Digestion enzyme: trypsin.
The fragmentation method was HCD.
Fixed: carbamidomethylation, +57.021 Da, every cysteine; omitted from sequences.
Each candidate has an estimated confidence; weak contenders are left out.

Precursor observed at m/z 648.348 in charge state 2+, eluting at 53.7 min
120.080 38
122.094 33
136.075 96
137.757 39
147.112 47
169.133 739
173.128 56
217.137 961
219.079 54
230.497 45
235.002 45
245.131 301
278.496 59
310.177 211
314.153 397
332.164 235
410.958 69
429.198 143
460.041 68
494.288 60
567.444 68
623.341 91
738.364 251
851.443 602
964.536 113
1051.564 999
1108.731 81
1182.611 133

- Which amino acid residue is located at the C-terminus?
  Lysine, i.e. K.

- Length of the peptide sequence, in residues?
  Residues: 11.

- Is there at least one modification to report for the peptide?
  No, there is none to report.

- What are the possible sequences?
  IMSILDEAIYK (prob. 99%)

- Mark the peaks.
  y1 +K (147.112) | y2 +Y (310.177) | y4 +AI (494.288) | y5 +E (623.341) | y6 +D (738.364) | y7 +L (851.443) | y8 +I (964.536) | y9 +S (1051.564) | y10 +M (1182.611) | b2 +IM (245.131) | b3 +S (332.164) | b3-H2O (314.153) | a2 (217.137) | internal MS (219.079) | internal LDEA (429.198) | Y immonium (136.075)